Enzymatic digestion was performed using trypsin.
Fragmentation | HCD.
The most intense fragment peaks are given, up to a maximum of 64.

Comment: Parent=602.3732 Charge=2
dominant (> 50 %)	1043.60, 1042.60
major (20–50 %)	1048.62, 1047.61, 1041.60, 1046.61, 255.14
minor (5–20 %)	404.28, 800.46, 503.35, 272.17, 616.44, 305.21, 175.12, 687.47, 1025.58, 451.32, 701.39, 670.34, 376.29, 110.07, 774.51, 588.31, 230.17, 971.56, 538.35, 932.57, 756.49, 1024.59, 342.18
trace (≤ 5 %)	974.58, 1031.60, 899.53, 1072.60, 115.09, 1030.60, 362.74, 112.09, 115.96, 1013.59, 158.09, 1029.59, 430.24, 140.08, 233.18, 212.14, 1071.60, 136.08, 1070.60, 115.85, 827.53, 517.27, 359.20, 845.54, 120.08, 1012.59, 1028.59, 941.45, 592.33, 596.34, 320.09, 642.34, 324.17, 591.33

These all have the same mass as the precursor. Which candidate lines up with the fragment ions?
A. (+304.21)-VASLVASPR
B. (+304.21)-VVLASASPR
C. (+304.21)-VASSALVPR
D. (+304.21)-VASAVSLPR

Answer: B
Matched b and y ions per candidate: 9 for A, 15 for B, 5 for C and 5 for D.

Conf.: firm, 99%
Assigned peaks:
255.14  y2-17
404.28  b1
800.46  y8
503.35  b2
272.17  y2
616.44  b3
305.21  tag ion
175.12  y1
687.47  b4
701.39  y7
376.29  a1
774.51  b5
588.31  y6
932.57  b7
756.49  b5-18
342.18  y3-17
112.09  imm R-17
158.09  y1-17
430.24  y4
827.53  b6-18
517.27  y5
359.20  y3
845.54  b6